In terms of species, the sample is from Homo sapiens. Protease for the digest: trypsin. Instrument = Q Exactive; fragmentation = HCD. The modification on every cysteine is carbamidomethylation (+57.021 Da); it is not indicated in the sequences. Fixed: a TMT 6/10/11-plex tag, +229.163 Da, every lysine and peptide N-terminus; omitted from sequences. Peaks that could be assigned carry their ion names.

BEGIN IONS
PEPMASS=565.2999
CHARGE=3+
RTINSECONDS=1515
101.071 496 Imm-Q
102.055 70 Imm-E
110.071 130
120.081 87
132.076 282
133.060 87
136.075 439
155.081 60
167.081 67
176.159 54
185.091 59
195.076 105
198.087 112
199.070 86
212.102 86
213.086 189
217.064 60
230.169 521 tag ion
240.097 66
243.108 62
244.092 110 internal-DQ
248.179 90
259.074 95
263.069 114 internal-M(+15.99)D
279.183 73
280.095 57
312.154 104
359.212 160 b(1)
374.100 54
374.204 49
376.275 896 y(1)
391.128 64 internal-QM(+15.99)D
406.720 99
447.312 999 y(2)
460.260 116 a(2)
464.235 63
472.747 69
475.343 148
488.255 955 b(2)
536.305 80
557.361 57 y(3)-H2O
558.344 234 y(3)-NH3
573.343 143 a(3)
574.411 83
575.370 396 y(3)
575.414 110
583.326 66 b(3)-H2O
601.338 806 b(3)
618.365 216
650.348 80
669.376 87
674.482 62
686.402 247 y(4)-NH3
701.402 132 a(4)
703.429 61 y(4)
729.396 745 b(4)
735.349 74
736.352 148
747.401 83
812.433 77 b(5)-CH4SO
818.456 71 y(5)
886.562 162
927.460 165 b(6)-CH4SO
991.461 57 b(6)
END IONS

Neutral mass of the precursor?
That works out to 1692.878 Da: (m/z − 1.00728) × 3.

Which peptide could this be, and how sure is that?
EELQM(+15.99)DQQAK
Match probability: 0.99

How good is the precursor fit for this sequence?
Computed m/z 565.2992, giving +1.2 ppm error.

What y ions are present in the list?
y1, y2, y3, y4 and y5.

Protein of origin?
Golgin subfamily A member 4 (GOLGA4, Q13439), residues 194 to 203.

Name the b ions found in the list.
b1, b2, b3, b4 and b6.